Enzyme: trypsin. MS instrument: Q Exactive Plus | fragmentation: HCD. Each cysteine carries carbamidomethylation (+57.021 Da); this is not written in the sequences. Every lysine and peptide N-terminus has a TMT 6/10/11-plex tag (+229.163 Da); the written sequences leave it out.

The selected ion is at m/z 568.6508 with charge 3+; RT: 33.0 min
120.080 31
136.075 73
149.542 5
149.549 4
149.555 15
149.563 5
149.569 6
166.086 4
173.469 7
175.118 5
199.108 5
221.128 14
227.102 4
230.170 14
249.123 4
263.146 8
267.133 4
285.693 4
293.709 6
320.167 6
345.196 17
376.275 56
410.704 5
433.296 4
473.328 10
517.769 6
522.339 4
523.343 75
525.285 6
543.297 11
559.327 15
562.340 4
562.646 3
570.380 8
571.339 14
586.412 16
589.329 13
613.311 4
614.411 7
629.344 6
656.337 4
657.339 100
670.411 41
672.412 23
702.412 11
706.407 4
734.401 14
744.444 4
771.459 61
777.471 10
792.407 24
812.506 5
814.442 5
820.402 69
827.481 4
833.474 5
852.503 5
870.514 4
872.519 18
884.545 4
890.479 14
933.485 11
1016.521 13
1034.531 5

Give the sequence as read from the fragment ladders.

Neutral mass 1702.931 Da (precursor m/z 568.6508, 3+).

The y series goes from the C-terminus, and its starting value is water plus a proton (19.018):
y1 376.275: +357.257 = K(+229.16)
y2 523.343: +147.068 = F
y3 670.411: +147.068 = F
y4 771.459: +101.048 = T
y5 884.545: +113.086 = L/I
Between the last y ion and the whole peptide (MH+): 819.39 = an unresolved gap

b ladder, read from the N-terminal end, beginning with a proton (1.007):
b1 345.196: +344.189 = D with the terminal +229.16
b3 543.297: +198.101 = tentatively P + T, order unknown
b4 657.339: +114.042 = N
b5 820.402: +163.063 = Y
b6 933.485: +113.083 = L/I
b7 1034.531: +101.046 = T
The last b ion falls 651.40 short of MH+ minus water, which corresponds to an unresolved gap

Sequence with mass gaps: D<gap 198.101>NYLTFFK. Any L could be I.

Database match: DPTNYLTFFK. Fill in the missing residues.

PT weighs 198.100, for the gap of 198.101.
The whole peptide comes to 1702.934 Da, against 1702.931 measured.

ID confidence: firm
Labelled peaks:
- b4, 657.339
- y2, 523.343
- imm. Y, 136.075
- b5, 820.402
- y4, 771.459
- y1, 376.275
- y3, 670.411
- imm. F, 120.080
- a5, 792.407
- b1, 345.196
- TF-CO internal, 221.128
- cleaved tag, 230.170
- b7-H2O, 1016.521
- b6, 933.485
- b3, 543.297
- b3-H2O, 525.285
- a4, 629.344
- PT internal, 199.108
- b7, 1034.531
- y5, 884.545
- TF internal, 249.123
- precursor-H2O^3+, 562.646
Probably co-isolated: LLASYLPEPLK (3+), giving y3 586.412, b4 614.411, b5 777.471, y5 812.506